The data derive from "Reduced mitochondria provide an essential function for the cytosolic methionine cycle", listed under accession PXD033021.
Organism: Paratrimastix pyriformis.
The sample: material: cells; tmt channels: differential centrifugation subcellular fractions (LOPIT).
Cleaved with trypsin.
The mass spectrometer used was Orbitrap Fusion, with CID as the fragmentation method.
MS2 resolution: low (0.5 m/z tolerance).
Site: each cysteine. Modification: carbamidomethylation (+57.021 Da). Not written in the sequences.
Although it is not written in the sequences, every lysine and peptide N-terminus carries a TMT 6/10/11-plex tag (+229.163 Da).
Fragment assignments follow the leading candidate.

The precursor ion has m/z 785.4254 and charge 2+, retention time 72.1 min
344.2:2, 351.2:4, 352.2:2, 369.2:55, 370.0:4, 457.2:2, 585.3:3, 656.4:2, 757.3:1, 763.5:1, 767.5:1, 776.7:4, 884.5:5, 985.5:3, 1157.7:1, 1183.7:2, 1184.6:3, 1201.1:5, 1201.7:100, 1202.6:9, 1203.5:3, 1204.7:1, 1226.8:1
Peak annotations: b1 at 344.2; y3-H2O at 351.2; y3 at 369.2; y3 isotope at 370.0; b4 at 656.4; b6 at 884.5; b9-H2O at 1183.7; b9-NH3 at 1184.6; b9 at 1201.7; b9 isotope at 1202.6
Possible peptides:
* NLQAEVTTDPPR [99%]
Modified residues: only the fixed ones | Chemical formula: C64[13C]4H113N18[15N]O23 | Precursor error: +0.1 ppm | Intensity explained: 87% | Measured neutral mass: 1568.836 Da